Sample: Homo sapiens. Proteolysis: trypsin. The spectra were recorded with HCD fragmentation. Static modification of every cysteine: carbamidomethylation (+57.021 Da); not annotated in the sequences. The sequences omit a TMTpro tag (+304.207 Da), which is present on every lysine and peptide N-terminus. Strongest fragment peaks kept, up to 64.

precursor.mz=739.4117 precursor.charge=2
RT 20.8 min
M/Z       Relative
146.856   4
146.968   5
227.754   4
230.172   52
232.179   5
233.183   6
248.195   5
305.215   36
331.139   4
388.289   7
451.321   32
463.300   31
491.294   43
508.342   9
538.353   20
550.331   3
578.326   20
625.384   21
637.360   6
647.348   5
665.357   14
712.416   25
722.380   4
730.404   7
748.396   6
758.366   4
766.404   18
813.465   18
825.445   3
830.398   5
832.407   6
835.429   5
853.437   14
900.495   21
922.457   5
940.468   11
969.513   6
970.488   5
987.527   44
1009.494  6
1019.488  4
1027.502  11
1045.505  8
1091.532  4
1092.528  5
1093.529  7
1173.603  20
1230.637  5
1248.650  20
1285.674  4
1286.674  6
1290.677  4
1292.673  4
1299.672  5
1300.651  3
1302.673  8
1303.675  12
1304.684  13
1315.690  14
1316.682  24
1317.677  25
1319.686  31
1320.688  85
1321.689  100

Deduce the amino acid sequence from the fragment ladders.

Given a precursor m/z of 739.4117 and a charge of 2+, the neutral mass equals 1476.809 Da.

y series | from C-terminus | start H2O + H+ (19.018):
y1 451.321: +432.303 = K(+304.21)
y2 538.353: +87.032 = S
y3 625.384: +87.031 = S
y4 712.416: +87.032 = S
y5 813.465: +101.049 = T
y6 900.495: +87.030 = S
y7 987.527: +87.032 = S
Subtracting the last y ion from MH+: 490.29 = W with the terminal +304.21

b ladder, starting at 1.007 for a proton, read from the N-terminus:
b1 491.294: +490.287 = W with the terminal +304.21
b2 578.326: +87.032 = S
b3 665.357: +87.031 = S
b4 766.404: +101.047 = T
b5 853.437: +87.033 = S
b6 940.468: +87.031 = S
b7 1027.502: +87.034 = S
Spacing between the final b ion and MH+ minus water: 432.30 = K(+304.21)

Peptide matched to the spectrum: WSSTSSSK, computed mass 1476.807 Da.

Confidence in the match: high
Interpreted peaks: 305.215 cleaved tag; 451.321 y(1)+; 463.300 a(1)+; 491.294 b(1)+; 538.353 y(2)+; 550.331 a(2)+; 578.326 b(2)+; 625.384 y(3)+; 637.360 a(3)+; 647.348 b(3)-H2O+; 665.357 b(3)+; 712.416 y(4)+; 730.404 precursor-H2O++; 748.396 b(4)-H2O+; 766.404 b(4)+; 813.465 y(5)+; 825.445 a(5)+; 835.429 b(5)-H2O+; 853.437 b(5)+; 900.495 y(6)+; 922.457 b(6)-H2O+; 940.468 b(6)+; 969.513 y(7)-H2O+; 987.527 y(7)+; 1009.494 b(7)-H2O+; 1027.502 b(7)+